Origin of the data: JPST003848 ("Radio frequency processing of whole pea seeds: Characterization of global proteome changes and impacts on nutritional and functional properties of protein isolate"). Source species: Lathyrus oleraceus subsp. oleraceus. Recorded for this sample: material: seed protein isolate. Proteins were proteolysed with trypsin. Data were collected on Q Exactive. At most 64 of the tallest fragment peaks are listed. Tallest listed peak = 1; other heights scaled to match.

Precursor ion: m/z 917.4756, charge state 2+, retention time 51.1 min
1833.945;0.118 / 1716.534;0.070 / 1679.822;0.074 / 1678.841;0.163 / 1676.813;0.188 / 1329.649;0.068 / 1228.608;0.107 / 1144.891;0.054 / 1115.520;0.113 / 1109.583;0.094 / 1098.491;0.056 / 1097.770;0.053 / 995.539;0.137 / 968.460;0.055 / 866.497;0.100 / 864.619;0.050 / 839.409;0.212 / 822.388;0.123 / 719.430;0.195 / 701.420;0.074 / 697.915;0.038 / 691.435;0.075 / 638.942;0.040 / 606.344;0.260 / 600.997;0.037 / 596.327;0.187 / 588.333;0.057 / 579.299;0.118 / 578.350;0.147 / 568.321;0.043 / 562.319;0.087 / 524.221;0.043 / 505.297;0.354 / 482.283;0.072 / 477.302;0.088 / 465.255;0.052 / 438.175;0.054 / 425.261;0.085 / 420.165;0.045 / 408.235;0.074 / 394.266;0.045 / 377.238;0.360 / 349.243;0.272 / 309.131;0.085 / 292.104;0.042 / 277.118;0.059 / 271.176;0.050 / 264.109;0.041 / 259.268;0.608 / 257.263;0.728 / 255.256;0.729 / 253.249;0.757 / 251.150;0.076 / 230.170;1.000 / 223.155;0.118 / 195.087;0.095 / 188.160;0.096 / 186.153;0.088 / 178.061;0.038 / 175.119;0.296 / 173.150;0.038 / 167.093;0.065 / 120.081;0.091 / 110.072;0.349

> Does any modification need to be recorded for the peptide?
Yes, report a TMT 6/10/11-plex tag on the N-terminus.

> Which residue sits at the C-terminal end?
Arginine (R)

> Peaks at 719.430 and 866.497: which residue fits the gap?
A difference of 147.067 is observed; it matches phenylalanine (F), residue mass 147.068.

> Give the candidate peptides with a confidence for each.
1. [+229.1629]-FQTLFENENGHIR (99%)

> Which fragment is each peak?
110.072 = H immonium, 120.081 = F immonium, 167.093 = int(GH-CO), 175.119 = y1, 195.087 = int(GH), 223.155 = int(HI-CO), 230.170 = cleaved tag, 251.150 = int(HI), 271.176 = y2-NH3, 277.118 = int(FE), 309.131 = int(NGH), 349.243 = a1, 377.238 = b1, 408.235 = y3-NH3, 425.261 = y3, 438.175 = int(ENGH), 465.255 = y4-NH3, 477.302 = a2, 482.283 = y4, 505.297 = b2, 578.350 = a3, 579.299 = y5-NH3, 588.333 = b3-H2O, 596.327 = y5, 606.344 = b3, 691.435 = a4, 701.420 = b4-H2O, 719.430 = b4, 822.388 = y7-NH3, 839.409 = y7, 866.497 = b5, 968.460 = y8, 995.539 = b6, 1098.491 = y9-NH3, 1109.583 = b7, 1115.520 = y9, 1228.608 = y10, 1329.649 = y11, 1833.945 = p